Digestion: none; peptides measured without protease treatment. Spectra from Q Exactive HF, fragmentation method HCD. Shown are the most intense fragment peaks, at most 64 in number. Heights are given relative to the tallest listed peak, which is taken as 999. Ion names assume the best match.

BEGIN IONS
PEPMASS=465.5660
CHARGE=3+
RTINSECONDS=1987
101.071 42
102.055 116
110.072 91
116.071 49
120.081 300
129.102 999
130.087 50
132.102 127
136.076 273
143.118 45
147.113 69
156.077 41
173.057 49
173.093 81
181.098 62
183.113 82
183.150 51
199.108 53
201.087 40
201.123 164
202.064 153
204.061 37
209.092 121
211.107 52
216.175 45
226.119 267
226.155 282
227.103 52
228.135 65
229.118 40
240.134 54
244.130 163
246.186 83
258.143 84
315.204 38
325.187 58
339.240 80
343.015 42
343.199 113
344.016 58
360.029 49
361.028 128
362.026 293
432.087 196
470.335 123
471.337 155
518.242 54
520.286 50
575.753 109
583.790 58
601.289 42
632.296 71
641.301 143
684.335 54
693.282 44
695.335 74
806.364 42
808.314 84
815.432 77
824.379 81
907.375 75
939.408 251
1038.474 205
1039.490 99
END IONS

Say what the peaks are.
132.102 y1; 695.335 y5; 824.379 y6; 939.408 y7; 1038.474 y8; 583.790 y9++; 641.301 y10++; 229.118 b2; 632.296 b10++; 806.364 y6-H2O; 211.107 b2-H2O; 201.123 a2; 343.199 internal-DKV; 102.055 immonium E; 136.076 immonium Y

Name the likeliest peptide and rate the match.
1. IDKVDEERYDL, probability 99%